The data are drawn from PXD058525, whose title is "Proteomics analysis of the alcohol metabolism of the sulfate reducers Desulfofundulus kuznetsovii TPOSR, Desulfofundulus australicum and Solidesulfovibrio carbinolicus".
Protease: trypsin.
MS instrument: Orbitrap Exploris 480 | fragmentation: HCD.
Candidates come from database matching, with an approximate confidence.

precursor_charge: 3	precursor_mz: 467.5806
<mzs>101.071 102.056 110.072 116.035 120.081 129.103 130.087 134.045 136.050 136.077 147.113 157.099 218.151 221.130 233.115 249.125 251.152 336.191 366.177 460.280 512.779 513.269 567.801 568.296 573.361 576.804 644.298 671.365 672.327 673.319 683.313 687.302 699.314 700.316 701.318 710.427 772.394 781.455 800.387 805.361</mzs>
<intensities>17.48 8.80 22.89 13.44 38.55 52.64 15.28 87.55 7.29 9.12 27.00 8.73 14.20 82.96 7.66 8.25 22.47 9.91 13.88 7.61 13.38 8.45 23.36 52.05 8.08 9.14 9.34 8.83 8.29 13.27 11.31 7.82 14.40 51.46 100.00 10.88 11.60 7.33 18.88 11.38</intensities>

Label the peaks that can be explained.
101.071: Imm-Q; 102.056: Imm-E; 110.072: Imm-H; 120.081: Imm-F; 129.103: y1-H2O; 130.087: y1-NH3; 147.113: y1; 218.151: y2; 221.130: a2; 249.125: b2; 460.280: y4; 512.779: y9 2+; 567.801: y10-H2O 2+; 568.296: y10-NH3 2+; 573.361: y5; 576.804: y10 2+; 710.427: y6; 781.455: y7

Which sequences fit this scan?
TFQDQAHIEIAK
Chance of being right: 99%
Alternative assignments: none found

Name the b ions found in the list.
b2.

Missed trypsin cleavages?
No, none.

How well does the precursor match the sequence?
Compared with the calculated m/z (467.5771), the error amounts to +7.4 ppm.

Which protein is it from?
Carbon monoxide dehydrogenase (SAMN02745218_01605, A0A1M4ZHV6, Desulfofundulus australicus), residues 474 to 485.